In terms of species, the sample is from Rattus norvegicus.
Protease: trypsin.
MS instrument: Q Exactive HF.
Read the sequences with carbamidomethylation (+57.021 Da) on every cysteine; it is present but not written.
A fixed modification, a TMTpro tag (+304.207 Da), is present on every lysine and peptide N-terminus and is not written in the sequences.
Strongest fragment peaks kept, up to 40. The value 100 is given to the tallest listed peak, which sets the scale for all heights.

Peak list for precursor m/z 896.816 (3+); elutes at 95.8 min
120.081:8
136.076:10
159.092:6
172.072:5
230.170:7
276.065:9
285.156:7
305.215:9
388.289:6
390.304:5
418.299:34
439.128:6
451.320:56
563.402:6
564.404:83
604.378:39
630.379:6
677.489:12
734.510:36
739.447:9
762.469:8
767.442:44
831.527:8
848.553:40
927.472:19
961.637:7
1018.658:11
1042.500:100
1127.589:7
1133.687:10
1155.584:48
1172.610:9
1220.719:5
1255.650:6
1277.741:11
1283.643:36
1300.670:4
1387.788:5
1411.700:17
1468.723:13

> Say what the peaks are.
{"451.320": "y1 +K", "564.404": "y2 +L", "677.489": "y3 +I", "734.510": "y4 +G", "848.553": "y5 +N", "961.637": "y6 +I", "1018.658": "y7 +G", "1133.687": "y8 +N[Deamidated]", "1220.719": "y9 +S", "1277.741": "y10 +G", "418.299": "b1 +L", "604.378": "b2 +W", "767.442": "b3 +Y", "927.472": "b4 +C", "1042.500": "b5 +D", "1155.584": "b6 +L", "1283.643": "b7 +Q", "1411.700": "b8 +Q", "1468.723": "b9 +G", "831.527": "y5-NH3", "1387.788": "y11-H2O", "390.304": "a1", "739.447": "a3", "1127.589": "a6", "1255.650": "a7", "172.072": "internal NG", "276.065": "internal CD", "285.156": "internal GIN", "439.128": "internal YCD", "136.076": "immonium Y", "159.092": "immonium W", "305.215": "intact tag"}

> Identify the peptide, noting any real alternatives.
1. LWYCDLQQGSN[Deamidated]GINGILK	high

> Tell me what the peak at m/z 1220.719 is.
Ion y9 is the peak at m/z 1220.719: the last 9 residues (SNGINGILK), charge 1+.

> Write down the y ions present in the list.
y1, y2, y3, y4, y5, y6, y7, y8, y9 and y10.

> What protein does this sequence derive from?
Prolyl endopeptidase (Prep, O70196), residues 261 to 278.